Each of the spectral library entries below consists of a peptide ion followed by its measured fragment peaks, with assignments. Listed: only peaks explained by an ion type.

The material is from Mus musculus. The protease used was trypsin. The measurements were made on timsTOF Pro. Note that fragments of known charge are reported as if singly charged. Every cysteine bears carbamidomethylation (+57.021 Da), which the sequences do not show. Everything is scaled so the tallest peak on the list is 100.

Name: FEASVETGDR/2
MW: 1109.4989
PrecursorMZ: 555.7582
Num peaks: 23
249.1216 10 a2
277.1166 12 b2
347.1645 3 y3
348.1542 5 b3
417.1759 4 b4-H2O
431.1871 1 y4-NH3
435.1858 5 b4
448.2131 8 y4
473.2128 1 y9-H2O++
506.2604 2 a5
516.2430 1 b5-H2O
534.2525 1 b5
559.2454 2 y5-H2O
577.2568 29 y5
676.3236 26 y6
745.3497 1 y7-H2O
746.3345 1 b7-H2O
763.3563 48 y7
816.3797 6 y8-H2O
834.3930 100 y8
945.4269 3 y9-H2O
963.4334 16 y9
1110.5032 4 precursor
Reliability: 99%

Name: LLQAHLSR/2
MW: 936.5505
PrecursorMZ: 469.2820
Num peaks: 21
209.1647 3 b2-H2O
242.1499 3 int(LQ)
262.1491 5 y2
292.1660 4 y5++
337.1580 5 int(QAH)
347.1927 4 y6-H2O++
355.2302 7 b3
358.2119 5 y3-NH3
375.2314 18 y3
450.2448 3 int(LQAH)
495.2634 5 y4-NH3
512.2946 43 y4
563.3291 2 b5
566.3082 8 y5-NH3
583.3289 79 y5
676.4183 2 b6
693.3788 7 y6-H2O
694.3629 31 y6-NH3
711.3890 100 y6
807.4506 2 y7-NH3
824.4720 36 y7
Reliability: 99%

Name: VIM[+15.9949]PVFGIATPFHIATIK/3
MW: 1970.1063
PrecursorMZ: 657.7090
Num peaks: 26
344.1627 14 int(M[+15.9949]PV)
344.1974 8 int(PVF)
360.1944 32 b3
382.1862 10 int(PFH)
401.2167 30 int(PVFG)
432.2766 12 y4
514.3017 14 y9++
545.3618 13 y5
585.3335 17 int(PVFGIA)
682.4214 34 y6
696.4022 8 b7-CH4SO
760.4039 12 b7
829.4896 10 y7
926.5445 100 y8
1027.5883 28 y9
1080.6112 21 y10-H2O
1098.6281 62 y10
1211.7086 17 y11
1268.7338 35 y12
1415.7957 42 y13
1514.8674 18 y14
1593.9109 16 y15-H2O
1611.9226 74 y15
1694.9617 24 y16-CH4SO
1740.9349 12 y16-H2O
1758.9575 63 y16
Reliability: 99%

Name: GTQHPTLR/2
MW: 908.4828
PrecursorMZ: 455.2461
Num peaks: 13
269.1221 3 b3-H2O
271.1759 2 y2-NH3
367.2097 2 y6-H2O++
389.2461 3 y3
396.2002 6 a4
424.1967 3 b4
446.2433 4 precursor-H2O++
486.3019 100 y4
606.3327 3 y5-NH3
623.3599 32 y5
734.3958 10 y6-NH3
751.4182 8 y6
909.4875 19 precursor
Reliability: 98%